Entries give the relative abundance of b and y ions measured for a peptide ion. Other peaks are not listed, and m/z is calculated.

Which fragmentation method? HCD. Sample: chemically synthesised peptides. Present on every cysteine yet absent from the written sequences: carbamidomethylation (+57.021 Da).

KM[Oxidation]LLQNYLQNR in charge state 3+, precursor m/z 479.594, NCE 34
175.119 24 y1
195.114 3 b3++
251.657 1 b4++
265.656 3 y4++
276.138 6 b2
289.162 19 y2
315.686 6 b5++
372.707 3 b6++
389.222 20 b3
417.220 100 y3
454.239 2 b7++
502.306 26 b4
530.305 75 y4
630.364 10 b5
693.368 13 y5
744.407 14 b6
807.411 10 y6
907.471 2 b7

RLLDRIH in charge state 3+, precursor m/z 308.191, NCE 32
156.077 100 y1
213.135 9 y3++
269.161 12 y2
270.192 59 b2
270.648 1 y4++
327.190 4 y5++
327.706 97 b5++
383.277 24 b3
425.262 13 y3
498.303 68 b4
540.289 27 y4
653.373 17 y5
766.457 3 y6

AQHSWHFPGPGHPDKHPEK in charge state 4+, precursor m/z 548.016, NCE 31
147.113 9 y1
200.103 14 b2
276.155 4 y2
337.162 6 b3
373.208 43 y3
374.170 48 b6++
424.194 4 b4
425.725 27 y7++
432.555 16 y12+++
447.207 6 b12+++
447.704 25 b7++
481.577 2 y13+++
494.254 2 y8++
510.267 7 y4
524.741 2 b9++
527.264 5 y14+++
571.291 13 y10++
599.802 14 y11++
601.778 5 b11++
606.285 3 b16+++
610.273 5 b5
618.301 5 y16+++
638.362 10 y5
648.328 100 y12++
663.987 18 y17+++
670.308 5 b12++
721.862 9 y13++
747.332 23 b6
753.389 4 y6
790.392 1 y14++
850.442 24 y7
883.432 1 y15++
894.401 7 b7

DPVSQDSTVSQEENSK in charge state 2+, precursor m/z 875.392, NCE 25
147.113 4 y1
213.087 27 b2
234.145 11 y2
312.155 69 b3
348.188 15 y3
399.187 31 b4
477.230 17 y4
527.246 19 b5
606.273 23 y5
642.273 27 b6
676.302 5 y12++
719.818 17 y13++
729.305 12 b7
734.332 13 y6
769.352 9 y14++
817.879 20 y15++
821.364 100 y7
830.353 9 b8
920.432 28 y8
929.421 25 b9
1016.453 6 b10
1021.480 21 y9
1108.512 34 y10
1144.512 4 b11
1223.539 48 y11
1273.554 6 b12
1351.597 28 y12
1402.597 4 b13
1438.629 86 y13
1516.640 2 b14
1537.698 7 y14
1603.672 2 b15

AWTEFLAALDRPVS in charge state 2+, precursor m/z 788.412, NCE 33
258.124 50 b2
302.171 13 y3
359.171 14 b3
458.272 30 y4
488.214 9 b4
573.299 29 y5
635.282 5 b5
686.383 39 y6
748.366 4 b6
757.420 68 y7
819.404 3 b7
828.457 100 y8
890.441 1 b8
941.541 57 y9
1088.610 41 y10
1217.652 20 y11
1274.653 9 b11
1318.700 33 y12

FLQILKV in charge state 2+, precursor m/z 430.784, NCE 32
118.086 12 y1
246.181 100 y2
261.160 37 b2
300.708 1 y5++
357.250 3 y6++
359.265 53 y3
389.218 43 b3
472.349 31 y4
502.302 10 b4
600.408 57 y5
713.492 23 y6

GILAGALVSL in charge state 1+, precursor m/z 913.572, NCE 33
171.113 7 b2
219.134 8 y2
284.197 31 b3
318.202 3 y3
355.234 15 b4
412.255 36 b5
483.293 100 b6
596.377 26 b7
695.445 4 b8

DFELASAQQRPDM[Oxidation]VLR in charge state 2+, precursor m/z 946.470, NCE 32
175.119 57 y1
263.103 29 b2
392.145 57 b3
505.229 14 b4
534.307 57 y4
750.901 29 y13++
888.957 71 y15++
1146.554 14 b10
1358.634 100 b12

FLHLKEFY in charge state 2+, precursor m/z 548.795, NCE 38
182.081 76 y1
261.160 9 b2
320.202 2 b5++
329.150 25 y2
384.724 6 b6++
398.219 100 b3
418.719 45 y6++
458.192 2 y3
458.258 2 b7++
475.261 3 y7++
511.303 18 b4
586.287 35 y4
639.398 7 b5
699.371 18 y5
768.440 13 b6
836.430 16 y6
915.509 2 b7

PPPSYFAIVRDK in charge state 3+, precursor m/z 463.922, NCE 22
195.113 6 b2
315.700 12 y5++
351.219 12 y6++
517.309 31 y4
542.261 25 b5
598.327 75 y10++
622.327 12 b11++
630.393 31 y5
646.854 100 y11++
689.329 19 b6
701.430 19 y6
760.366 25 b7

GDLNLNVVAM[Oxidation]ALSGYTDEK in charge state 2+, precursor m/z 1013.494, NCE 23
147.113 4 y1
276.155 7 y2
391.182 7 y3
400.183 7 b4
492.230 41 y4
513.267 37 b5
627.310 7 b6
712.315 41 y6
726.378 56 b7
799.347 59 y7
825.446 41 b8
896.484 19 b9
912.431 30 y8
983.468 41 y9
1043.519 11 b10
1114.556 11 b11
1130.503 26 y10
1201.541 78 y11
1227.640 26 b12
1300.609 100 y12
1399.677 7 y13
1513.720 30 y14

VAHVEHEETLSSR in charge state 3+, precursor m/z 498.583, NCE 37
171.113 13 b2
175.119 25 y1
231.637 2 y4++
262.151 13 y2
308.172 53 b3
337.174 17 b6++
349.183 79 y3
401.696 11 b7++
407.240 9 b4
462.267 55 y4
466.217 7 b8++
479.733 51 y8++
516.741 2 b9++
536.283 17 b5
544.254 9 y9++
563.315 100 y5
593.789 20 y10++
662.318 21 y11++
673.342 10 b6
692.357 79 y6
697.837 7 y12++
802.384 2 b7
821.400 56 y7
931.427 1 b8
958.459 24 y8
1087.501 31 y9
1186.570 13 y10